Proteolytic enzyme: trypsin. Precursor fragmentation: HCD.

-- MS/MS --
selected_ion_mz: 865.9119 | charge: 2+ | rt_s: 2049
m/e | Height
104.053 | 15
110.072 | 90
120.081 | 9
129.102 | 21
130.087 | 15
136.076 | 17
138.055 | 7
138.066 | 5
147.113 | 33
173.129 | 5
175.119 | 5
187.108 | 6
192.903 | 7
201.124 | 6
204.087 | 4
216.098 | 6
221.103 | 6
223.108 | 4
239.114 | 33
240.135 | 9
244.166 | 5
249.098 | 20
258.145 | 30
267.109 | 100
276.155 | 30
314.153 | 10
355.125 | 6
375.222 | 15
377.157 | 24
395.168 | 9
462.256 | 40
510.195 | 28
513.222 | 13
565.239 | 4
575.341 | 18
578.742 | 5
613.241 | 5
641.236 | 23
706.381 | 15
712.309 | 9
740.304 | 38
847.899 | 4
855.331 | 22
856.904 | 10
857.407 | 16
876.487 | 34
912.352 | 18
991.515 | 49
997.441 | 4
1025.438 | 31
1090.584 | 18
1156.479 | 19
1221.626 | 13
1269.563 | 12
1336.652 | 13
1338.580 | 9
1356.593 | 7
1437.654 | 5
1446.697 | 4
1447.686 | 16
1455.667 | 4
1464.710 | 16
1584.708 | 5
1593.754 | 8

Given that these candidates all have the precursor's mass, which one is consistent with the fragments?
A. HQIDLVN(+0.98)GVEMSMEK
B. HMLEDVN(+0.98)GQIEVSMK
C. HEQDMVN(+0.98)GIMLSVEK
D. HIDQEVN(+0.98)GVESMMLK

Option C.

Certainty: confident, 99%
Annotated peaks: 104.053 -> Imm-M; 110.072 -> Imm-H; 129.102 -> y1-H2O; 130.087 -> y1-NH3; 147.113 -> y1; 173.129 -> internal LS-CO; 187.108 -> internal SV; 201.124 -> internal LS; 239.114 -> a2; 249.098 -> b2-H2O; 258.145 -> y2-H2O; 267.109 -> b2; 276.155 -> y2; 375.222 -> y3; 377.157 -> b3-H2O; 395.168 -> b3; 462.256 -> y4; 510.195 -> b4; 513.222 -> b9++; 575.341 -> y5; 578.742 -> b10++; 613.241 -> a5; 641.236 -> b5; 706.381 -> y6; 712.309 -> a6; 740.304 -> b6; 855.331 -> b7; 856.904 -> parent-H2O++; 857.407 -> parent-H2O++ iso1; 876.487 -> y8; 912.352 -> b8; 991.515 -> y9; 997.441 -> a9; 1025.438 -> b9; 1090.584 -> y10; 1156.479 -> b10; 1221.626 -> y11; 1269.563 -> b11; 1336.652 -> y12; 1338.580 -> b12-H2O; 1356.593 -> b12; 1437.654 -> b13-H2O; 1446.697 -> y13-H2O; 1447.686 -> y13-NH3; 1455.667 -> b13; 1464.710 -> y13; 1584.708 -> b14; 1593.754 -> y14